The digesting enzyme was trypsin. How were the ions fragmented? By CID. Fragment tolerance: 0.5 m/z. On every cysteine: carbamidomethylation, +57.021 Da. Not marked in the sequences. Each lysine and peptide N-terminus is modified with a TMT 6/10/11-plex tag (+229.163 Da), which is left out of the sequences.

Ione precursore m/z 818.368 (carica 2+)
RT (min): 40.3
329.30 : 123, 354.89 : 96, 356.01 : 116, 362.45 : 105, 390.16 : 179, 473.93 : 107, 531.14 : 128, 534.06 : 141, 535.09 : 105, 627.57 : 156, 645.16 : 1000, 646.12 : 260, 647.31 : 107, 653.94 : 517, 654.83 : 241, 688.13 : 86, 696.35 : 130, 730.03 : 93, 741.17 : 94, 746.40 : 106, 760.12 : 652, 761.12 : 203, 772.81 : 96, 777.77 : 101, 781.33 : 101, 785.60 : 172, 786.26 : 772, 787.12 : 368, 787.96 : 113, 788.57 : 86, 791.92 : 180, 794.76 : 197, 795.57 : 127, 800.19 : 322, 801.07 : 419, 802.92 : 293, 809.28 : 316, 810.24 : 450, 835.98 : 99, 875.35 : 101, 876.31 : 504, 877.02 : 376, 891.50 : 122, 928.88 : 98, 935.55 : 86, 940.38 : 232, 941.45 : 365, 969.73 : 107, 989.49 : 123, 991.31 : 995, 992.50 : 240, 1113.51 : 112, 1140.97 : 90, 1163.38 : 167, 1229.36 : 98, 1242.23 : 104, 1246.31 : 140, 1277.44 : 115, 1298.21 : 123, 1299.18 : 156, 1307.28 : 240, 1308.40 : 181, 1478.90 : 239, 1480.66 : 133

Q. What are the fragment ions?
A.
645.16,y5
760.12,y6 +D
875.35,y7 +D
1246.31,y11
390.16,b1 +C
534.06,b3 +SG
876.31,b6 +LND
991.31,b7 +D
1229.36,y11-17
809.28,prec-18^2
810.24,prec-17^2
646.12,y5 iso1
761.12,y6 iso1
992.50,b7 iso1

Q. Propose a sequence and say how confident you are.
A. CSGLNDDSYGYR
Est. probability: 99%

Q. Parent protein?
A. Sodium/potassium-transporting ATPase subunit beta-1 (Atp1b1, P14094, Mus musculus), residues 159 to 170.

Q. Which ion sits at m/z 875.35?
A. The ion y7 gives the peak at m/z 875.35; it corresponds to the last 7 residues (DDSYGYR), charge 1+.

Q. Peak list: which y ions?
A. y5, y6, y7 and y11.

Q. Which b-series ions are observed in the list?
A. b1, b3, b6 and b7.